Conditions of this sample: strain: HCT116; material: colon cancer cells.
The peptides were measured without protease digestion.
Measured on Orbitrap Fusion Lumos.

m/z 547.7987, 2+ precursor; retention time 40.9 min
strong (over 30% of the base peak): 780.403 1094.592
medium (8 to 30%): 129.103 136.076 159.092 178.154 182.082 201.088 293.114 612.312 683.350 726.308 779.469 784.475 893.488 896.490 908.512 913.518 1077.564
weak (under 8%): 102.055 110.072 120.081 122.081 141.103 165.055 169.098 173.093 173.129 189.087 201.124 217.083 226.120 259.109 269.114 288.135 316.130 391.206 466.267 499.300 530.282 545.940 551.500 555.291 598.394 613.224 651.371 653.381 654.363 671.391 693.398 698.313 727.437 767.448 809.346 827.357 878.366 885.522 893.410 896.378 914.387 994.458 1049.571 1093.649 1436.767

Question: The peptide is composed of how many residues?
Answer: A total of 8 residues.

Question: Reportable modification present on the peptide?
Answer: No, nothing to report.

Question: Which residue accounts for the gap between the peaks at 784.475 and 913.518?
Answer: Subtraction gives 129.043, which matches the residue mass of glutamate (E) (129.043).

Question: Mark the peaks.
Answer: y1 +Y = 182.082 | y5 = 651.371 | y6 +K = 779.469 | y7 +E = 908.512 | b2 +WE = 316.130 | b5 +KKV = 671.391 | b6 +I = 784.475 | b7 +E = 913.518 | y2-H2O = 293.114 | b4-NH3 = 555.291 | b5-H2O = 653.381 | b5-NH3 = 654.363 | b6-NH3 = 767.448 | b7-NH3 = 896.490 | a2 = 288.135 | a7 = 885.522 | precursor = 1094.592 | immonium E = 102.055 | immonium Y = 136.076 | immonium W = 159.092

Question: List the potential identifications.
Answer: WEKKVIEY
Estimated confidence: almost certain, 99%
Runners-up: none
Probably co-isolated: AEIPAGPGREP (2+), giving b2 = 201.088 | y6 = 612.312 | y7 = 683.350 | y8 = 780.403 | y9 = 893.488